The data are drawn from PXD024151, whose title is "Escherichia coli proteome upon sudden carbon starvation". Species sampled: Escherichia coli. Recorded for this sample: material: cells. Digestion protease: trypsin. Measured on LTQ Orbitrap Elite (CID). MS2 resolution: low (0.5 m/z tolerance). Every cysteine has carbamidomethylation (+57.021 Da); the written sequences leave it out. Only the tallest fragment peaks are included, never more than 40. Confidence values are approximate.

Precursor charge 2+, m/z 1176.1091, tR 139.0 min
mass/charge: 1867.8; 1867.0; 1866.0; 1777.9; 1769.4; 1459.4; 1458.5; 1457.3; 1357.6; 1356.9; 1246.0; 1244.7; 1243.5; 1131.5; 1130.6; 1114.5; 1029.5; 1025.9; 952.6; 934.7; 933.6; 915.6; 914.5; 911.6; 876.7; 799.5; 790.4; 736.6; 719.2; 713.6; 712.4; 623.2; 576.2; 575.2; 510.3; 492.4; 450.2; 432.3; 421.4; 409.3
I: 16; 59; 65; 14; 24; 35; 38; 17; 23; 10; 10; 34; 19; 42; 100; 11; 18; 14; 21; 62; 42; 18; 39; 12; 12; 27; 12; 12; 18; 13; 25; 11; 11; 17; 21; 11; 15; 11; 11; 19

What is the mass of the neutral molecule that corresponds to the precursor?
Computed: 2350.204 Da. Method: (m/z − 1.00728) × 2.

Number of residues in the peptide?
It contains 21 residues.

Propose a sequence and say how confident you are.
1. [-17.0265]-QATTTPPTLTLITDDSHWTLR - 99%

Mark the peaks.
y4: 575.2
y5: 712.4
y6: 799.5
y7: 914.5
y8: 1029.5
y9: 1130.6
y10: 1243.5
y11: 1356.9
y16: 1866.0
y16 2+: 933.6
y5 M+1: 713.6
y7 M+1: 915.6
y9 M+1: 1131.5
y16 M+1: 1867.0

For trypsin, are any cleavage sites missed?
No missed cleavages.

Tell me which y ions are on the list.
y4, y5, y6, y7, y8, y9, y10, y11 and y16.

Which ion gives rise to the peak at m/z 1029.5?
m/z 1029.5 is labelled y8, which refers to the last 8 residues (DDSHWTLR), charge 1+.